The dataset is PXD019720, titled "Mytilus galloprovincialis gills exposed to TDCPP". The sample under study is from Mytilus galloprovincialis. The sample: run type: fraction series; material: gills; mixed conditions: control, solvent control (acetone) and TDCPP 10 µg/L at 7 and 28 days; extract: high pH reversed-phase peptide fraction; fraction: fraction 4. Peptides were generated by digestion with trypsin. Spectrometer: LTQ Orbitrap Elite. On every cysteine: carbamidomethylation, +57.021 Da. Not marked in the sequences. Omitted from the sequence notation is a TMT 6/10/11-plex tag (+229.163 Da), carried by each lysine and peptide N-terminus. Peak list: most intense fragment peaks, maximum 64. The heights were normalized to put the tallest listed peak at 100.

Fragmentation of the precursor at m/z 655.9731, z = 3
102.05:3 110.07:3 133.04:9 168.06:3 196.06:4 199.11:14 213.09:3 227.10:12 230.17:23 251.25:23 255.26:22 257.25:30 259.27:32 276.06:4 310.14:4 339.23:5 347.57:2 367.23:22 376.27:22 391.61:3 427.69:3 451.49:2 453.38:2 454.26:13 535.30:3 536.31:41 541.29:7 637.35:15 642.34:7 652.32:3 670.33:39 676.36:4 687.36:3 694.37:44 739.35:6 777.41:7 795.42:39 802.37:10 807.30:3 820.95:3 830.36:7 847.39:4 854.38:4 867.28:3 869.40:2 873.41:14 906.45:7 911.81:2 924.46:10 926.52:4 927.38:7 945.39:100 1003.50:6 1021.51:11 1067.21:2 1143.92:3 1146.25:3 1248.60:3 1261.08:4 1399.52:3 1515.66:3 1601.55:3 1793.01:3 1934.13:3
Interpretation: HSSECDPETGTCK, near certain, 99%
Chemical formula: C73[13C]8H130N20[15N]2O30S2 | Precursor error: +0.1 ppm | Matched intensity: 70% | Cleavages seen: 12 of 12 | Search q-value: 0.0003 | Neutral mass: 1964.897 Da
Peaks accounted for:
ion	m/z
immonium E	102.05
immonium H	110.07
immonium C(cam)	133.04
int PE-CO	199.11
int DP	213.09
int PE	227.10
intact tag	230.17
int CD	276.06
a(1)	339.23
b(1)	367.23
y(1)	376.27
b(2)	454.26
y(2)	536.31
b(3)	541.29
y(3)	637.35
a(4)	642.34
b(4)-H2O	652.32
b(4)	670.33
y(4)-H2O	676.36
y(4)	694.37
y(5)-H2O	777.41
y(5)	795.42
a(5)	802.37
b(5)	830.36
y(6)-H2O	906.45
y(6)	924.46
b(6)-H2O	927.38
b(6)	945.39
y(7)-H2O	1003.50
y(7)	1021.51